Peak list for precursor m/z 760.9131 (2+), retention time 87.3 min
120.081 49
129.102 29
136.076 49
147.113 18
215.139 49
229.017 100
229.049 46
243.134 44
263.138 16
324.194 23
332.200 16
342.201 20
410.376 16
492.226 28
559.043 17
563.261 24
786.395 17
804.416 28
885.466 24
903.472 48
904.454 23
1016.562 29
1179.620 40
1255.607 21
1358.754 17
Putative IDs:
1. ELVYLVQIAC[+57.0215]QGK	confident, 99%
Formula: C68H113N17O20S
Cleavages seen: 7 of 12
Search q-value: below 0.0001
Protein: Rho GTPase-activating protein 32 (ARHGAP32, A7KAX9)
Assignments:
129.102 → y1-18
136.076 → imm. Y
147.113 → y1
215.139 → a2
243.134 → b2
263.138 → internal VY
324.194 → b3-18
342.201 → b3
492.226 → y4
563.261 → y5
903.472 → y8
1016.562 → y9
1179.620 → y10

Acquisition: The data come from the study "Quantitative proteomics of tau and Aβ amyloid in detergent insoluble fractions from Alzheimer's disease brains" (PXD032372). Sample organism: Homo sapiens. Conditions of this sample: material: frontal cortex; clinical group: Alzheimer's disease. Proteins were subjected to digestion with trypsin. The instrument in this experiment was Orbitrap Eclipse; ions were fragmented by HCD.